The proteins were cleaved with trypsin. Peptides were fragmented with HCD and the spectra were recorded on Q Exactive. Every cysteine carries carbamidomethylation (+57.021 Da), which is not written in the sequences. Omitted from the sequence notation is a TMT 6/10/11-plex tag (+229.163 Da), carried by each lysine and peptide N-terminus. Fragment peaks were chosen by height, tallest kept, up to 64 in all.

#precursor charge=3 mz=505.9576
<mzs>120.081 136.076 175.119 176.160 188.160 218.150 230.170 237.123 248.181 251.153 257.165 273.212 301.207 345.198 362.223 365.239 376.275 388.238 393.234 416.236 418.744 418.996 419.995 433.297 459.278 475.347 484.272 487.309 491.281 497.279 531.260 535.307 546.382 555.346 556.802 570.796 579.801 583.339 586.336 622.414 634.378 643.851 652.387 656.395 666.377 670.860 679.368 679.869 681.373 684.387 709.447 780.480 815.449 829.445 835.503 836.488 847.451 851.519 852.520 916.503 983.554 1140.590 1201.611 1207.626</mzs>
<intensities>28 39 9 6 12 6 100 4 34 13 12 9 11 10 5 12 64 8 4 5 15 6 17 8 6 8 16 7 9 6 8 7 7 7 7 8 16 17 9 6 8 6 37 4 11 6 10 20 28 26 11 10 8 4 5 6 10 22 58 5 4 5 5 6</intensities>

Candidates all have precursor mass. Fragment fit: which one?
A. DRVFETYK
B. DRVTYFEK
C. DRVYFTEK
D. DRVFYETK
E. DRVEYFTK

Answer: B
Per candidate, the matched b and y ions number 7 for A, 9 for B, 7 for C, 7 for D and 7 for E.

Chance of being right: 0.99
Marked peaks:
376.275 → y(1) +K
652.387 → y(3) +FE
815.449 → y(4) +Y
916.503 → y(5) +T
586.336 → y(7) 2+ +RV
345.198 → b(1) +D
251.153 → b(2) 2+ +R
1140.590 → b(7)
570.796 → b(7) 2+
487.309 → y(2)-H2O
634.378 → y(3)-H2O
484.272 → b(2)-NH3
583.339 → b(3)-NH3
684.387 → b(4)-NH3
847.451 → b(5)-NH3
120.081 → immonium F
136.076 → immonium Y
230.170 → cleaved tag